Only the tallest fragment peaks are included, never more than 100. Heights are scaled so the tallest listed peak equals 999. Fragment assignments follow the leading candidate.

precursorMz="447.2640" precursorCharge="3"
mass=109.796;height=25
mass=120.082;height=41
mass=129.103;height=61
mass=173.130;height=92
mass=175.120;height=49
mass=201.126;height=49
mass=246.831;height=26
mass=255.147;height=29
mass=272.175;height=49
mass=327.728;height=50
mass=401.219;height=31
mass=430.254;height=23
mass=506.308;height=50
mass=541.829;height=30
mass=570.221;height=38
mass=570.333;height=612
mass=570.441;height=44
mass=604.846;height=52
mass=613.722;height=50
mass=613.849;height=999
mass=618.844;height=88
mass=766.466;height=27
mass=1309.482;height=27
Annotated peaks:
mz,ion
175.120,y1 +R
272.175,y2 +P
327.728,y5(2+) +RIL
506.308,y8(2+) +DLE
541.829,y9(2+) +A
570.333,y10(2+) +G
613.849,y11(2+) +S
201.126,b2 +LS
255.147,y2-NH3
766.466,y6-NH3
604.846,y11-H2O(2+)
173.130,a2
Match: LSGADLERILPR 99%
Molecular formula: C58H102N18O18
Precursor mass error: +6.1 ppm
Cleavages seen: 7 of 11
Precursor neutral mass: 1338.770 Da
Order not fixed by the main ion series: D5-E7, R8-L10

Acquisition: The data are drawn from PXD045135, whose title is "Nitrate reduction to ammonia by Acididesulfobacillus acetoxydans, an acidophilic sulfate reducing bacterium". Sample origin: Acididesulfobacillus acetoxydans. Sample details: strain: DSM 29876; material: cells; medium: anoxic basal medium with glycerol and yeast extract; time: mid-exponential phase; treatment: sulfate as electron acceptor (20 mM sulfate). Digestion: trypsin. The peptide ions were fragmented by HCD; the mass spectrometer was Orbitrap Exploris 480.